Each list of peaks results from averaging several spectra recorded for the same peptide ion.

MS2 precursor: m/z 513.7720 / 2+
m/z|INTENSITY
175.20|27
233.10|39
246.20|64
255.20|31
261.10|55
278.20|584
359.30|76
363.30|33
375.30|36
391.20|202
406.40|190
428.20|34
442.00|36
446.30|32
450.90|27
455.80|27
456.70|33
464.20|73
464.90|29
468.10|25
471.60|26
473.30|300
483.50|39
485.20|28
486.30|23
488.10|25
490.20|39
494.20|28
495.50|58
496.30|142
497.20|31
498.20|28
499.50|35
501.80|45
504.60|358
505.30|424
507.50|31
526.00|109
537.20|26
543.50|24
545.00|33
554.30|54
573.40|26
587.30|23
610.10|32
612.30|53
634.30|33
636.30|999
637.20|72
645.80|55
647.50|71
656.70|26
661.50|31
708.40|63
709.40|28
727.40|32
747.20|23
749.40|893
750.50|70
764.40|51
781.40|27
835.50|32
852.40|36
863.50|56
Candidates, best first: {"YNIYNIAR": 0.99}
Formula: C47H71N13O13
Calculated monoisotopic mass: 1025.5294 Da
Intensity explained: 63%
Backbone bonds with an ion: 7 of 7
Matched peaks: 175.20 y1, 246.20 y2, 359.30 y3, 473.30 y4, 636.30 y5, 749.40 y6, 863.50 y7, 278.20 b2, 391.20 b3, 554.30 b4, 781.40 b6, 852.40 b7, 261.10 b2-17, 764.40 b6-17, 835.50 b7-17, 363.30 a3, 504.60 precursor-18^2+, 637.20 y5 M+1, 750.50 y6 M+1

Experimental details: The sample under study is from Schizosaccharomyces pombe. Fragmented using CID. The fragment scans are low resolution (about ±0.5 m/z).